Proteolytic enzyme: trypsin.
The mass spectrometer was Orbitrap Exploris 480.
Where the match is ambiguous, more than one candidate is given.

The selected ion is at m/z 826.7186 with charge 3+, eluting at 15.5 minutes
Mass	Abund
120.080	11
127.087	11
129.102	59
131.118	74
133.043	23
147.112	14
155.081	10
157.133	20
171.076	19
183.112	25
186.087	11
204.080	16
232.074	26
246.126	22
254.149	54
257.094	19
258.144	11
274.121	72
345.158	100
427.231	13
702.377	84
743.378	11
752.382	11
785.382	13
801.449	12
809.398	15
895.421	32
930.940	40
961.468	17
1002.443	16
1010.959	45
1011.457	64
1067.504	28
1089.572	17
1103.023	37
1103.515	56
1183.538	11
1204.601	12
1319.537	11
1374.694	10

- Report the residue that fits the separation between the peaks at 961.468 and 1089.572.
  The gap is 128.104, which matches lysine (K), residue mass 128.095.

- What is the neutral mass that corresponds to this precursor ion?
  From (m/z − 1.00728) × 3 we get 2477.134 Da.

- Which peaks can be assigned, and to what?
  y1 +K (147.112), y6 (702.377), y7 +V (801.449), y8 +C(+57.02) (961.468), y9 +K (1089.572), y10 +D (1204.601), y12 +GL (1374.694), y14++ +DQ (809.398), y16++ +GD (895.421), y17++ +A (930.940), y18++ +C(+57.02) (1010.959), y19++ +L (1067.504), y20++ +A (1103.023), b2 +LC(+57.02) (274.121), b3 +A (345.158), y1-H2O (129.102), y2-H2O (258.144), y13-NH3++ (743.378), y18-NH3++ (1002.443), a2 (246.126), internal QG (186.087), internal C(+57.02)A-CO (204.080), internal C(+57.02)A (232.074), internal PNSK (427.231), imm C(cam) (133.043), y18++ M+1 (1011.457)

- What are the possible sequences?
  LC(+57.02)ALC(+57.02)AGDDQGLDKC(+57.02)VPNSKEK, 0.99

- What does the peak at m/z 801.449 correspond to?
  mz=801.449; ion=y7; description=the last 7 residues (VPNSKEK), charge 1+